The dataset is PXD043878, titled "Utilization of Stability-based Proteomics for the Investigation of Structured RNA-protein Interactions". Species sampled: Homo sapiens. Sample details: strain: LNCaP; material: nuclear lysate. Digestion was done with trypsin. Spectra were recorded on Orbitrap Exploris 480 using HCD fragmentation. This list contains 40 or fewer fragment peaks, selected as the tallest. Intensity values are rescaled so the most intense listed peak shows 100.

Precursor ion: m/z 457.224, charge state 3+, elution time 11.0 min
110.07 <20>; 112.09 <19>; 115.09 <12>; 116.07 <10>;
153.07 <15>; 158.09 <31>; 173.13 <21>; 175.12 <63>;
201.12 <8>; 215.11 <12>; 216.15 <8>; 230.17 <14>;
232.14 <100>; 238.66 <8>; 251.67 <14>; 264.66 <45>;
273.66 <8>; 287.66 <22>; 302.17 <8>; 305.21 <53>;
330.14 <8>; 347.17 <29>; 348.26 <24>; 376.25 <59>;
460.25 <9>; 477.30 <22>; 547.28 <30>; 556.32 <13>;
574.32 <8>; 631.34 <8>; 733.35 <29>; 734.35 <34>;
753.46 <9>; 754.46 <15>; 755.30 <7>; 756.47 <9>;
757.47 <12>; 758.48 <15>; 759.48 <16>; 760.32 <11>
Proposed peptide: [+304.2071]-AM[+15.9949]NGESLDGR
Estimated probability: 99%
Modified residues: a TMTpro tag on the N-terminus and oxidation on M2
Elemental formula: C48[13C]7H93N15[15N]2O21S
Backbone bonds with an ion: 7 of 9
Organism: Homo sapiens
Assignments:
- 112.09: R-NH3 immonium
- 158.09: y1-NH3+
- 173.13: SL-CO internal
- 175.12: y1+
- 201.12: SL internal
- 215.11: y2-NH3+
- 232.14: y2+
- 305.21: tag ion
- 330.14: y3-NH3+
- 347.17: y3+
- 348.26: a1+
- 376.25: b1+
- 460.25: y4+
- 547.28: y5+
- 733.35: y7+